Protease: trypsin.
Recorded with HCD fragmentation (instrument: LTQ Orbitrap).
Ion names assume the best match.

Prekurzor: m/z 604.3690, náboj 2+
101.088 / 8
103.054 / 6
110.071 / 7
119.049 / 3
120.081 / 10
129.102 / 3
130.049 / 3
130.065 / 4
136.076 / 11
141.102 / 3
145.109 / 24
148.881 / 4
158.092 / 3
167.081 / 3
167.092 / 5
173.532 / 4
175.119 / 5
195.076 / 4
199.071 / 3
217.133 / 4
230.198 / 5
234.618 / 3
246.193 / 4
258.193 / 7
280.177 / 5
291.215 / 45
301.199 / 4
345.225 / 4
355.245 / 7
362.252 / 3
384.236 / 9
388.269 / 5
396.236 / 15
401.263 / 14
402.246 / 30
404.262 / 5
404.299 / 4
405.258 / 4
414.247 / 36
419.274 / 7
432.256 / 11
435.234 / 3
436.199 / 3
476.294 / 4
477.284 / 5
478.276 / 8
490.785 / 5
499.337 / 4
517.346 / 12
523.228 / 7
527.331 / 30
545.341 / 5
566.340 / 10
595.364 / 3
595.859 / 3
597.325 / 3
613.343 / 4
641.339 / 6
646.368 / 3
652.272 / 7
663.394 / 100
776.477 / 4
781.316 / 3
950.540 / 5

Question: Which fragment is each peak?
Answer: y1 +K(+144.10) (291.22), y2 +Q (419.27), y3 +F (566.34), y4 +P (663.39), y5 +L (776.48), y7 +SS (950.54), b1 +(+144.10)-L (258.19), b2 +S (345.23), b3 +S (432.26), b4 +L (545.34), y2-18 (401.26), y2-17 (402.25), y4-17 (646.37), b3-18 (414.25), b4-18 (527.33), a1 (230.20), a3 (404.26), a4 (517.35), p-18^2 (595.36), p-17^2 (595.86), imm(F) (120.08), intact tag (145.11)

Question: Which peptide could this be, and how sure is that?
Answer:
1. (+144.10)-LSSLPFQK(+144.10) - secure, 99%

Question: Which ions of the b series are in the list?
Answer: b1, b2, b3 and b4.

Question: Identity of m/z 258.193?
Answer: The ion b1 accounts for m/z 258.193: the first residue (L), charge 1+.

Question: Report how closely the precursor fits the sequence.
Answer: Against the calculated m/z of 604.3681, the error is +1.5 ppm.